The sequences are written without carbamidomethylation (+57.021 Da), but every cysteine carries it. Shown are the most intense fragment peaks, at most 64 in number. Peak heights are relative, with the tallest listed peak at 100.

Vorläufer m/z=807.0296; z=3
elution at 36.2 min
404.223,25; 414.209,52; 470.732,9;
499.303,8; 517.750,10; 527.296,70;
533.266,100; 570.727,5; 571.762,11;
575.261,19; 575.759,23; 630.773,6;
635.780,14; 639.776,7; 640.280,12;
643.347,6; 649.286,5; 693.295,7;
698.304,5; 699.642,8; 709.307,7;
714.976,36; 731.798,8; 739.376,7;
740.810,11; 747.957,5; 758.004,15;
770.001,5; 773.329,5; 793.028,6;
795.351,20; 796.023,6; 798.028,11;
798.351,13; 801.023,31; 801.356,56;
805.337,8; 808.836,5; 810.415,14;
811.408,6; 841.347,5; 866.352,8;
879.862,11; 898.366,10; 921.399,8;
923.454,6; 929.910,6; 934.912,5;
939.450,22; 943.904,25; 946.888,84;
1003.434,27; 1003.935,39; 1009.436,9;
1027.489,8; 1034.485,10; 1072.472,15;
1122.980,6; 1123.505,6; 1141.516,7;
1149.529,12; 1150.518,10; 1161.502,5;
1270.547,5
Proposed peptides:
1) IYHLPDAESDEDE[Dehydrated]DFKEQTR [moderate]
2) IYHLPDAESDEDED[Dehydrated]FKEQTR [very low]
The doubt is over which residue is modified.
Source protein: Septin-2 (SEPTIN2, Q15019)
Position in protein: 210-229
Organism: Homo sapiens
Measured neutral mass: 2418.067 Da
Peak assignments, assuming the first: 404.22 y3; 533.27 y4; 923.45 y7; 1034.49 y8; 517.75 y8++; 1149.53 y9; 575.26 y9++; 639.78 y10++; 740.81 y12++; 805.34 y13++; 898.37 y15++; 946.89 y16++; 1003.43 y17++; 714.98 y18+++; 414.21 b3; 527.30 b4; 739.38 b6; 810.42 b7; 939.45 b8; 1141.52 b10; 1270.55 b11; 635.78 b11++; 693.30 b12++; 879.86 b15++; 943.90 b16++; 1072.47 b18++; 1122.98 b19++; 643.35 y5-H2O; 630.77 y10-H2O++; 731.80 y12-H2O++; 1123.51 b10-H2O; 934.91 b16-H2O++; 499.30 a4; 801.02 parent-H2O+++; 801.36 parent-NH3+++; 575.76 y9++ M+1; 1003.94 y17++ M+1

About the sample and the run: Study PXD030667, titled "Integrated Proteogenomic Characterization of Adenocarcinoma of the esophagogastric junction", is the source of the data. Sample origin: Homo sapiens. Tissue ground in liquid nitrogen, Triton X-100 lysis, TCA precipitation, trypsin digestion; IMAC phosphopeptide enrichment for phosphoproteome; nanoElute nanoLC on 25 cm C18 column, timsTOF Pro in PASEF mode. The digestion used trypsin.